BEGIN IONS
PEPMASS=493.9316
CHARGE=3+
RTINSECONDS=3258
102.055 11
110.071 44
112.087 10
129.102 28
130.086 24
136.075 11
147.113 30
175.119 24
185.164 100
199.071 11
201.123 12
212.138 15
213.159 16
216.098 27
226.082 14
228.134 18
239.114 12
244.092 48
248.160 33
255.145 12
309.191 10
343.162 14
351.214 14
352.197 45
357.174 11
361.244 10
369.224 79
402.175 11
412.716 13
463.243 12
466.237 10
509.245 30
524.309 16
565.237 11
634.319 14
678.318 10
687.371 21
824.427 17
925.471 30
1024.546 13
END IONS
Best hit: VLNEVTHYYLTK [firm, 99%]
Mods: none; Monoisotopic mass: 1478.7769 Da; Matched intensity: 71%; Bond coverage: 9 of 11; Precursor neutral mass: 1478.773 Da; Stretches of unproven order: V1-L2, N3-E4
Ion assignments:
imm E 102.055
imm H 110.071
y(1)-H2O 129.102
y(1)-NH3 130.086
imm Y 136.075
y(1) 147.113
a(2) 185.164
int. VT 201.123
b(2) 213.159
int. NE-CO 216.098
int. NE-H2O 226.082
int. LN 228.134
int. TH 239.114
int. NE 244.092
y(2) 248.160
b(3)-H2O 309.191
int. NEV 343.162
int. LNE 357.174
y(3) 361.244
int. THY 402.175
y(6)²⁺ 412.716
y(7)²⁺ 463.243
y(4) 524.309
int. THYY 565.237
y(10)²⁺ 634.319
y(5) 687.371
y(6) 824.427
y(7) 925.471
y(8) 1024.546

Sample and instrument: Cleaved with trypsin. Acquisition: HCD on Q Exactive HF.